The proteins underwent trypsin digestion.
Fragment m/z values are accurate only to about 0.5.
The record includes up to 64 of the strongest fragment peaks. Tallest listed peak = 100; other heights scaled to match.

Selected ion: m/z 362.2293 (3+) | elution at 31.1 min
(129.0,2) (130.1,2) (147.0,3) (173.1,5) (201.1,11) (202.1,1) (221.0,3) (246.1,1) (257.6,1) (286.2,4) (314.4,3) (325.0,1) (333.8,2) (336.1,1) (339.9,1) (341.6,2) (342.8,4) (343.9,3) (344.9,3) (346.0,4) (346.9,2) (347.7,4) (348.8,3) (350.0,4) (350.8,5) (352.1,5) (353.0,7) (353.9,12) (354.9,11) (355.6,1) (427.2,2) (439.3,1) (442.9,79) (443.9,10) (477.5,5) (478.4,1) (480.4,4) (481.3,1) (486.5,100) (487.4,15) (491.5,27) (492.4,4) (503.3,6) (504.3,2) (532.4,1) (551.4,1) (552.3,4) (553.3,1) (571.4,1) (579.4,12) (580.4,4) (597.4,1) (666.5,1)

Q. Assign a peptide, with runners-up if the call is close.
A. ISGQKPLITK (confidence 98%)

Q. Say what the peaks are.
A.
y1: 147.0
y5²⁺: 286.2
y8²⁺: 442.9
y9²⁺: 486.5
b2: 201.1
b7-H2O²⁺: 353.9
a2: 173.1